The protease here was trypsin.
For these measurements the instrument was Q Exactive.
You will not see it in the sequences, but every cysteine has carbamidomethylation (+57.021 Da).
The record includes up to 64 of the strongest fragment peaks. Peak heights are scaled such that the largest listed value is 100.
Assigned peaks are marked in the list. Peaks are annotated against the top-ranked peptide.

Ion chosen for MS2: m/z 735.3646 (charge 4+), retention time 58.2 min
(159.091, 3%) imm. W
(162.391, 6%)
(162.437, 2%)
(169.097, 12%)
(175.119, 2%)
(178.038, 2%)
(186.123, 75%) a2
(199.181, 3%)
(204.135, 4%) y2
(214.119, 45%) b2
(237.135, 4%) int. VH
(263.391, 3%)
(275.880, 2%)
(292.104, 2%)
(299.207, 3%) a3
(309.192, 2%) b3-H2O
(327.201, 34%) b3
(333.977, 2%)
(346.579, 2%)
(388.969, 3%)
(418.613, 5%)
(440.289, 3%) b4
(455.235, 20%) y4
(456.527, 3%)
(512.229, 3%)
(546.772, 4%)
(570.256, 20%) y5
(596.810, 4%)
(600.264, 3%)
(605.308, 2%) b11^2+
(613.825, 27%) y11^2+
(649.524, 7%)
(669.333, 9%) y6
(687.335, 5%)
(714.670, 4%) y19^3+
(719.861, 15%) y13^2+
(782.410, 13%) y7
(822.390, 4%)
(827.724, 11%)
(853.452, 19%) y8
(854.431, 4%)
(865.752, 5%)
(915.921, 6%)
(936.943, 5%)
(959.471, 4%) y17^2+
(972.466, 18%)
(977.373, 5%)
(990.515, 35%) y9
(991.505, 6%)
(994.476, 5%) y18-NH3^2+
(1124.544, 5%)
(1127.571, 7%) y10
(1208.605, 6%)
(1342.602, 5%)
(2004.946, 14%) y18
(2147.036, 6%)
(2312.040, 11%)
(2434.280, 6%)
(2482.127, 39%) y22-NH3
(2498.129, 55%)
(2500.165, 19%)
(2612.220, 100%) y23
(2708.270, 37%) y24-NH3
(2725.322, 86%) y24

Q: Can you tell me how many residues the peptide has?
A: 26 amino acid residues.

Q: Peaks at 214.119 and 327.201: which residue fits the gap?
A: Measured gap 113.082 versus residue mass 113.084: a match to leucine or isoleucine (L/I).

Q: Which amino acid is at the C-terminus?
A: K, lysine.

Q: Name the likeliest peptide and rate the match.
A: NVIIWGNHSSTQYPDVHHAIVN(deam)NHGK 95%

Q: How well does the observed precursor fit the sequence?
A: Calculation gives m/z 735.3640, hence an error of +0.8 ppm.

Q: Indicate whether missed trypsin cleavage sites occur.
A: There are none.

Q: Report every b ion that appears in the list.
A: b2, b3, b4 and b11.

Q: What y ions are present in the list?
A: y2, y4, y5, y6, y7, y8, y9, y10, y11, y13, y17, y18, y19, y23 and y24.